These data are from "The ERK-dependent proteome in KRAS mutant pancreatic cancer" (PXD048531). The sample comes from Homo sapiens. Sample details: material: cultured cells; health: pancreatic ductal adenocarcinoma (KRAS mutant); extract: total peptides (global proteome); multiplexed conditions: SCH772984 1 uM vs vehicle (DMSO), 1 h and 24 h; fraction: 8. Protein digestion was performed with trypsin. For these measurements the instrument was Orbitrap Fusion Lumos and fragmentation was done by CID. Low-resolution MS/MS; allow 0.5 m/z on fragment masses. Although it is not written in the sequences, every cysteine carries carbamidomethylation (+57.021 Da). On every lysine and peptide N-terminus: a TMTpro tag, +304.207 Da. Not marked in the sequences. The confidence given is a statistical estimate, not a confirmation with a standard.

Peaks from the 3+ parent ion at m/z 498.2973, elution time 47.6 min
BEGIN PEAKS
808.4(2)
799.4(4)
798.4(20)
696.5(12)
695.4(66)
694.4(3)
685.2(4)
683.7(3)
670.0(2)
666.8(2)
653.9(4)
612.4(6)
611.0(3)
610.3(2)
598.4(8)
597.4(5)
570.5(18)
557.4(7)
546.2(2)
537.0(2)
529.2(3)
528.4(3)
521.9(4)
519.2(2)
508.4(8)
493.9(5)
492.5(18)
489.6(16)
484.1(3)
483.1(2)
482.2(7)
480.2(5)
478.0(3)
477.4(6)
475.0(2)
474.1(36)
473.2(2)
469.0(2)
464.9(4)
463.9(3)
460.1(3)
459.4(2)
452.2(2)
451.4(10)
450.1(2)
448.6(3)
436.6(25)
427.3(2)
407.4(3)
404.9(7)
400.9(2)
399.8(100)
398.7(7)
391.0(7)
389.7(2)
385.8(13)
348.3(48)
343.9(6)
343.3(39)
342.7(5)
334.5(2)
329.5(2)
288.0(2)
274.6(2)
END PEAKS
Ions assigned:
y1	451.4
y2	598.4
y3	695.4
y3^2	348.3
y4^2	404.9
b2	557.4
b3^2	343.3
b4	798.4
b4^2	399.8
b6^2	521.9
precursor-18^3	492.5
y1 13C	452.2
y3 13C	696.5
b4 13C	799.4
Putative peptide: DHQLPFK
Certainty: 0.99
Intensity explained: 57% | Bond coverage: 5 of 6 | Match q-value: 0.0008 | Measured neutral mass: 1491.870 Da